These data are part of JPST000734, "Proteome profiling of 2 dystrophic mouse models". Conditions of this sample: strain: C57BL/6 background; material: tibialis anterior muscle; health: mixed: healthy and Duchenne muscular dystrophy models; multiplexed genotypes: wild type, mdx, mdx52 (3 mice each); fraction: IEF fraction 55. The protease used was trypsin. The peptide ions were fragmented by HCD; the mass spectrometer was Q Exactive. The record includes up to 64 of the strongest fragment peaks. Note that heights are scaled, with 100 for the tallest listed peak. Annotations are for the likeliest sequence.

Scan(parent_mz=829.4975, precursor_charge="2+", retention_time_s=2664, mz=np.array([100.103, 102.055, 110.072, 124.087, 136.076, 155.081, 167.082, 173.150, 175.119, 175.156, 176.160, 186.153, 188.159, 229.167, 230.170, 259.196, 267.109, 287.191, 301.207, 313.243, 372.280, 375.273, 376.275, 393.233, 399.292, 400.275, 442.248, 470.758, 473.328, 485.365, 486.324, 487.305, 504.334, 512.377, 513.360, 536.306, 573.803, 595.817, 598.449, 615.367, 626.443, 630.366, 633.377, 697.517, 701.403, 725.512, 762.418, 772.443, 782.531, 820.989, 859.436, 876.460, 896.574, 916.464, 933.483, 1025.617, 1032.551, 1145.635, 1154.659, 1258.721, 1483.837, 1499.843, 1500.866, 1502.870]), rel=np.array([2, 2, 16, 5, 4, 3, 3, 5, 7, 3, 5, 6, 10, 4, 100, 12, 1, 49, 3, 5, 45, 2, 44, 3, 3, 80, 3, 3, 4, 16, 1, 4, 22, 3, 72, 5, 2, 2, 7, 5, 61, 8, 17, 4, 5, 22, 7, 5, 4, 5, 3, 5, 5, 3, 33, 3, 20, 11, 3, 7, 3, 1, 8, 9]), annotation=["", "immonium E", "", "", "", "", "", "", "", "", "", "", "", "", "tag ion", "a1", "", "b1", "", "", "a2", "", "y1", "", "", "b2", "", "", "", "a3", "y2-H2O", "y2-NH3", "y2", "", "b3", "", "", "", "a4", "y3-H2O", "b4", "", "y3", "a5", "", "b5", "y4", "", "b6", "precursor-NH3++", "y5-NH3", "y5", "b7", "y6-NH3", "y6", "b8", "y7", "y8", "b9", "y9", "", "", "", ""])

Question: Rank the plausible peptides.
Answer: (+229.16)-GIILVGNEEQK(+229.16)
Match probability: 99%
Alternatives: none

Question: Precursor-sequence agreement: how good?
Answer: The calculated value is m/z 829.4981, and the resulting error is -0.7 ppm.

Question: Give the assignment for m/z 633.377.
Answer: The ion y3 gives the peak at m/z 633.377; it corresponds to the last 3 residues (EQK), charge 1+.

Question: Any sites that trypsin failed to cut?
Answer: No missed sites.